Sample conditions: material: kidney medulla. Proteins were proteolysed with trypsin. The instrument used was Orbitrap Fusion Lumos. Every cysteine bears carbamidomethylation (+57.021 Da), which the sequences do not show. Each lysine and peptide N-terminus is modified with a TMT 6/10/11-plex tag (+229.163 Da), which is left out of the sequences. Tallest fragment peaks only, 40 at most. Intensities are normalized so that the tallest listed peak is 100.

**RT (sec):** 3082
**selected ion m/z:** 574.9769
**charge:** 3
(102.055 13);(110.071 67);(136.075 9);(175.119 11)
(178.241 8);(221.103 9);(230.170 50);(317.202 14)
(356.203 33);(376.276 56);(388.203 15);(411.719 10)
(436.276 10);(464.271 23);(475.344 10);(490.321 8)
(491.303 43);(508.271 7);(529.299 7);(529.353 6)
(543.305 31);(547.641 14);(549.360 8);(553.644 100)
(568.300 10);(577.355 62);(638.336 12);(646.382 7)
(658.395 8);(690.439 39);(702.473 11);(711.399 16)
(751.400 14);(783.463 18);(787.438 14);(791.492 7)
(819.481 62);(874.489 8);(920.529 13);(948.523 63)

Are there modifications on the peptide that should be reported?
Yes. To be listed: oxidation on M8.

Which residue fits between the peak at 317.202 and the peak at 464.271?
The gap equals 147.069 and corresponds to phenylalanine (F), which has a residue mass of 147.068.

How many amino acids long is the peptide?
Its length is 10 residues.

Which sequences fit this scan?
SFILEEHM[Oxidation]DK (secure)

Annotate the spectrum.
- 102.06: imm(E)
- 110.07: imm(H)
- 230.17: tag ion
- 317.20: b1
- 356.20: y4-CH4SO(2+)
- 376.28: y1
- 388.20: y4(2+)
- 436.28: a2
- 464.27: b2
- 491.30: y2
- 549.36: a3
- 553.64: precursor-CH4SO(3+)
- 577.36: b3
- 638.34: y3
- 690.44: b4
- 711.40: y4-CH4SO
- 791.49: a5
- 819.48: b5
- 920.53: a6
- 948.52: b6